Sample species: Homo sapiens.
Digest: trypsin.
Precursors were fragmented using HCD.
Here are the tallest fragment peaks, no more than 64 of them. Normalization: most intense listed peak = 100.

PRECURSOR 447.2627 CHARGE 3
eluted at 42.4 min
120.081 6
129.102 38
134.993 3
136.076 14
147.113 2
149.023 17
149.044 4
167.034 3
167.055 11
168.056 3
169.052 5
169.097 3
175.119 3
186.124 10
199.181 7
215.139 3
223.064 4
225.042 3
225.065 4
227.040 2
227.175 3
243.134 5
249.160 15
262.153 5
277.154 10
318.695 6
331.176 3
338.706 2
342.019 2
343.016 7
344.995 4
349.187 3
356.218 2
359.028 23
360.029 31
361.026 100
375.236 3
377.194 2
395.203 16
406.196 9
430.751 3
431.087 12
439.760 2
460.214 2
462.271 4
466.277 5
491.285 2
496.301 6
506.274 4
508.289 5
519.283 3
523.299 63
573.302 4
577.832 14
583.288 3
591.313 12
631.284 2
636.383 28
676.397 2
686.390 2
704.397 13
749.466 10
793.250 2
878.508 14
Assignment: GKYLELLGYRK
Posterior probability: 99%
Elemental formula: C63H102N16O16
Calculated mass: 1338.7660 Da
Share of listed intensity explained: 47%
Backbone bonds with an ion: 9 of 10
Protein's organism: Homo sapiens
Fragment ions:
| m/z | ion |
|---|---|
| 129.10 | y1-H2O |
| 136.08 | imm Y |
| 147.11 | y1 |
| 169.10 | b2-NH3 |
| 186.12 | b2 |
| 262.15 | y4++ |
| 318.70 | y5++ |
| 331.18 | b3-H2O |
| 349.19 | b3 |
| 356.22 | internal LEL |
| 375.24 | y6++ |
| 377.19 | internal GYR |
| 406.20 | internal YLE |
| 430.75 | y7-H2O++ |
| 439.76 | y7++ |
| 462.27 | b4 |
| 466.28 | y3 |
| 496.30 | y8++ |
| 506.27 | y4-NH3 |
| 519.28 | b9++ |
| 523.30 | y4 |
| 573.30 | b5-H2O |
| 577.83 | y9++ |
| 591.31 | b5 |
| 636.38 | y5 |
| 686.39 | b6-H2O |
| 704.40 | b6 |
| 749.47 | y6 |
| 878.51 | y7 |